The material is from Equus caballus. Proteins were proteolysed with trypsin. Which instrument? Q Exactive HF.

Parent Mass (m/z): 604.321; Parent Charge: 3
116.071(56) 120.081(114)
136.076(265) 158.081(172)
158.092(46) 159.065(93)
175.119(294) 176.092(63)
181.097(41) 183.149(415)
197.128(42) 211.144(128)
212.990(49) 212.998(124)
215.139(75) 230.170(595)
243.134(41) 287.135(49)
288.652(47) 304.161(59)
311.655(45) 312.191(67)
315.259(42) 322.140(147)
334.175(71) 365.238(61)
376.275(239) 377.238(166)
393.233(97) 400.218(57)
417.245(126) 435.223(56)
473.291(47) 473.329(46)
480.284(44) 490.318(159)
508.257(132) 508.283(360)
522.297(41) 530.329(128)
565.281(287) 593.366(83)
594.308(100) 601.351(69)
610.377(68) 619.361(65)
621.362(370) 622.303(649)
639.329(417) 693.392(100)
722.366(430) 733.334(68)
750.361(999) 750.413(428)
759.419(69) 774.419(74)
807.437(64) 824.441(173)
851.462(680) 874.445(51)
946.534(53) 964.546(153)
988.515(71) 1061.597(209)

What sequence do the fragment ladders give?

The neutral mass calculated from the precursor m/z 604.321 and charge 3+ is 1809.941 Da.

y series, C-terminal residue first, counted from water plus a proton (19.018):
y1 175.119: +156.101 = R
y2 304.161: +129.042 = E
y3 417.245: +113.084 = L/I
y4 530.329: +113.084 = L/I
y5 693.392: +163.063 = Y
y6 750.413: +57.021 = G
y7 851.462: +101.049 = T
y8 964.546: +113.084 = L/I
y9 1061.597: +97.051 = P
Step from the final y ion to the whole peptide (MH+): 749.35 = an unassigned stretch

From a start of one proton (1.007), the b ions read from the N-terminal end:
b1 393.233: +392.226 = Y with the terminal +229.16
b2 508.257: +115.024 = D
b3 565.281: +57.024 = G
b4 622.303: +57.022 = G
b5 750.361: +128.058 = Q

So the match is (tmt)-YDGGQPLTGYLLER, and its mass works out to 1809.946 Da. These steps cannot tell L from I.

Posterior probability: 99%
Peaks accounted for:
immonium Y: 136.076
y1-NH3: 158.092
y1: 175.119
PL-CO internal: 183.149
LT-H2O internal: 197.128
PL internal: 211.144
LT internal: 215.139
whole tag: 230.170
LE internal: 243.134
y2-NH3: 287.135
y2: 304.161
PLT internal: 312.191
TGY internal: 322.140
GYL internal: 334.175
a1: 365.238
b1: 393.233
y3-NH3: 400.218
y3: 417.245
LTGY internal: 435.223
b2: 508.257
y9-H2O^2: 522.297
y4: 530.329
b3: 565.281
a4: 594.308
b4: 622.303
y5: 693.392
a5: 722.366
b5-NH3: 733.334
b5: 750.361
y6: 750.413
y7: 851.462
y8-H2O: 946.534
y8: 964.546
y9: 1061.597